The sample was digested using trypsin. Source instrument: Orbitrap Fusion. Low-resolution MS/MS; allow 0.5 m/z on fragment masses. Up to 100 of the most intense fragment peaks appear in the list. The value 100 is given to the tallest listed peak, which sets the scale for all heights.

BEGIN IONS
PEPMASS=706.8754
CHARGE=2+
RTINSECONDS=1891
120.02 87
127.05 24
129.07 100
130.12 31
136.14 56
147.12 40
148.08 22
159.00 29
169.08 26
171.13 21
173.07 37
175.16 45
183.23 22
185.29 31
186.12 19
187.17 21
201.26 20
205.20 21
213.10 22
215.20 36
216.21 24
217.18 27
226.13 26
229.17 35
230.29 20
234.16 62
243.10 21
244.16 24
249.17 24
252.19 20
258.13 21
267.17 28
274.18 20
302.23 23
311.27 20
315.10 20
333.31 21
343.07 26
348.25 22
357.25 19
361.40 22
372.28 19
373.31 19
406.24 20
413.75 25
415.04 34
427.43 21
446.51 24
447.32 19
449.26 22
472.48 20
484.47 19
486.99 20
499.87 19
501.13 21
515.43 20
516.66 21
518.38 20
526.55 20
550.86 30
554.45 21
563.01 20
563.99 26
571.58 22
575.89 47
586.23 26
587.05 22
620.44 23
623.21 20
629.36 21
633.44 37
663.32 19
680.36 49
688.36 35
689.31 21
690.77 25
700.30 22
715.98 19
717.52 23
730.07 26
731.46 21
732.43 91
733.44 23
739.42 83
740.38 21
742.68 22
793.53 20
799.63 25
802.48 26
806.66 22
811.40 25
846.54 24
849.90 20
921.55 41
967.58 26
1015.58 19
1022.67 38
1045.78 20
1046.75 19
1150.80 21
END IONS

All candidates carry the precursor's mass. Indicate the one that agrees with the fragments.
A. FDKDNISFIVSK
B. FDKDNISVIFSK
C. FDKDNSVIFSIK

Chosen: A (FDKDNISFIVSK).

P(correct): 99%
Explained peaks: y1 147.12, y2 234.16, y3 333.31, y6 680.36, y7 793.53, y9 1022.67, y10 1150.80, y10++ 575.89, y11++ 633.44, b5 620.44, b8 967.58, y1-H2O 129.07, b7-H2O 802.48